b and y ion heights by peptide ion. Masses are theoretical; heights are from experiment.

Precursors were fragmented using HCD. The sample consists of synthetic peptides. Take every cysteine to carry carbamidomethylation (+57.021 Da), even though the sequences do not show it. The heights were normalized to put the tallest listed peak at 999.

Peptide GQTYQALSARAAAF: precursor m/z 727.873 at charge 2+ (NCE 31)
166.086/150 = y1
186.087/539 = b2
237.123/330 = y2
287.135/430 = b3
450.198/70 = b4
535.299/150 = y5
574.296/20 = b11++
606.336/250 = y6
649.294/70 = b6
693.368/819 = y7
806.452/719 = y8
877.489/999 = y9
1005.548/679 = y10
1076.548/50 = b10
1147.585/30 = b11
1168.611/350 = y11
1218.623/100 = b12
1269.659/300 = y12

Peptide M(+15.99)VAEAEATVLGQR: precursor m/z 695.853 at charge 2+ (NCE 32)
175.119/190 = y1
247.111/519 = b2
318.148/440 = b3
360.199/160 = y3
447.191/60 = b4
473.283/200 = y4
572.352/140 = y5
673.399/210 = y6
744.436/460 = y7
873.479/480 = y8
944.516/659 = y9
1073.559/549 = y10
1144.596/999 = y11
1243.664/40 = y12

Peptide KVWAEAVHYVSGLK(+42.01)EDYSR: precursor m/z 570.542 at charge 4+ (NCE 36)
175.119/200 = y1
228.171/80 = b2
262.151/240 = y2
414.250/40 = b3
420.198/80 = y6++
425.214/709 = y3
461.251/549 = b8++
485.287/10 = b4
540.241/699 = y4
542.782/340 = b9++
592.317/110 = b10++
614.330/20 = b5
635.833/70 = b11++
664.343/180 = b12++
669.284/999 = y5
685.367/50 = b6
720.885/70 = b13++
784.435/240 = b7
839.389/230 = y6
921.494/130 = b8
1084.557/60 = b9
1096.527/10 = y9
1183.626/50 = b10
1327.679/30 = b12

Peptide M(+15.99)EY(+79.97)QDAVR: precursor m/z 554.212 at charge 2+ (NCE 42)
175.119/999 = y1
274.187/260 = y2
277.085/60 = b2
345.224/709 = y3
460.251/320 = y4
520.115/30 = b3
588.310/240 = y5
831.340/90 = y6

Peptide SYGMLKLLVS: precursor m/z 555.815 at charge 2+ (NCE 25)
106.050/250 = y1
205.118/440 = y2
251.103/539 = b2
308.124/360 = b3
318.202/20 = y3
397.217/20 = b7++
439.165/90 = b4
453.760/120 = b8++
503.294/80 = b9++
512.299/20 = y9++
552.249/100 = b5
559.381/190 = y5
672.465/330 = y6
680.344/30 = b6
793.428/220 = b7
803.506/110 = y7
860.527/999 = y8
906.512/989 = b8
1005.580/290 = b9

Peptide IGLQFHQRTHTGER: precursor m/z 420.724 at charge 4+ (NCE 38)
171.113/380 = b2
175.119/849 = y1
304.162/30 = y2
361.183/180 = y3
374.523/170 = y9+++
423.546/60 = y10+++
428.723/170 = y7++
462.231/400 = y4
466.232/40 = y11+++
492.752/569 = y8++
503.927/30 = y12+++
522.934/60 = y13+++
561.282/939 = y9++
599.290/220 = y5
634.816/999 = y10++
698.845/709 = y11++
700.337/300 = y6